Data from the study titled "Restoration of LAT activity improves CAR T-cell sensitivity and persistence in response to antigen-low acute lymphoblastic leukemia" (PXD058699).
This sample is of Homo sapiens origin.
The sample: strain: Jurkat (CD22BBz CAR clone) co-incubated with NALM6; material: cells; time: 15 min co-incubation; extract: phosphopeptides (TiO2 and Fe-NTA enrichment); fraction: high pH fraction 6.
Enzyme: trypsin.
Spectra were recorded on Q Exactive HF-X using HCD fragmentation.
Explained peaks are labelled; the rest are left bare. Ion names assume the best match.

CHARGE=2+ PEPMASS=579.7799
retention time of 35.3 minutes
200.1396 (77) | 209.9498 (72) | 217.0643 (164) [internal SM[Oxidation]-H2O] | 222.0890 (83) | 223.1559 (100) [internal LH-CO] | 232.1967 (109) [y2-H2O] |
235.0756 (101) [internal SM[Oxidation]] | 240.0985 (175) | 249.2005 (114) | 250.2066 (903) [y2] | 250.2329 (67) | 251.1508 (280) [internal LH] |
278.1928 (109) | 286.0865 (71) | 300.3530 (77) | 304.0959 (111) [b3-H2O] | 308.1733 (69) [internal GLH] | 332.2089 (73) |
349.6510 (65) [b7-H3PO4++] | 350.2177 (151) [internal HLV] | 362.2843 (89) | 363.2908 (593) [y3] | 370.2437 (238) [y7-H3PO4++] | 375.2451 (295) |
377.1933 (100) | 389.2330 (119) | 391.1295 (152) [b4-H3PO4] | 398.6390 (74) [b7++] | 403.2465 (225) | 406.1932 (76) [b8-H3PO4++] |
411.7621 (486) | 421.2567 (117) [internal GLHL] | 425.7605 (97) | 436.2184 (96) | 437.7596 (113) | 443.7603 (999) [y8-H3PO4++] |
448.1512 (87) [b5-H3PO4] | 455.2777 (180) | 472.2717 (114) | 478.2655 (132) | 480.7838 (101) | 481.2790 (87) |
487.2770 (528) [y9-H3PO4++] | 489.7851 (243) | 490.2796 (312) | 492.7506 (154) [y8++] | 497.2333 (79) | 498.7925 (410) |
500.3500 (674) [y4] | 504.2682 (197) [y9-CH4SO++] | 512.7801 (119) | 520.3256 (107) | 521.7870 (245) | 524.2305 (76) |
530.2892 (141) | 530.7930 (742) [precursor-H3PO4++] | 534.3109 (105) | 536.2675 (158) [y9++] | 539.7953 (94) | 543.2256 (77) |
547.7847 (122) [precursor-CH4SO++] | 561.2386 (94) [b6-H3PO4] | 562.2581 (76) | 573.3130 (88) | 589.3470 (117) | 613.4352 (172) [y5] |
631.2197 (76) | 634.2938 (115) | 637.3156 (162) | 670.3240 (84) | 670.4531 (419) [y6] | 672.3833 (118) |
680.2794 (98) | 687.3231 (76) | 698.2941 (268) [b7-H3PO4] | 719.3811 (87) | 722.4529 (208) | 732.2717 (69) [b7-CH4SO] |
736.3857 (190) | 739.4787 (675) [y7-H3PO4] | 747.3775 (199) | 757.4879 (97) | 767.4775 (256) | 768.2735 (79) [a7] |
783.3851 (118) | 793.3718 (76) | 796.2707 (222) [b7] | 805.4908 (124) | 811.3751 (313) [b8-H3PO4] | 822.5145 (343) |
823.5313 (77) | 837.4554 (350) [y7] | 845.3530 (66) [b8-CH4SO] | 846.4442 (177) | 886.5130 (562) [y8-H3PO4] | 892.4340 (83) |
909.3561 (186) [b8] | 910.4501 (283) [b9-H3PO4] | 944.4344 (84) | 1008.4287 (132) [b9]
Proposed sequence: SSM[Oxidation]S[Phospho]GLHLVK[Label:2H(4)] (near certain)
Molecular formula: C45H76[2H]4N13O18PS
Intensity explained: 57%
Cleavages seen: 9 of 9
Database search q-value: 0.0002
Protein match: Acetyl-CoA carboxylase 1 (ACACA, Q13085)
Measured neutral mass: 1157.545 Da
Residues whose order the peaks leave open: none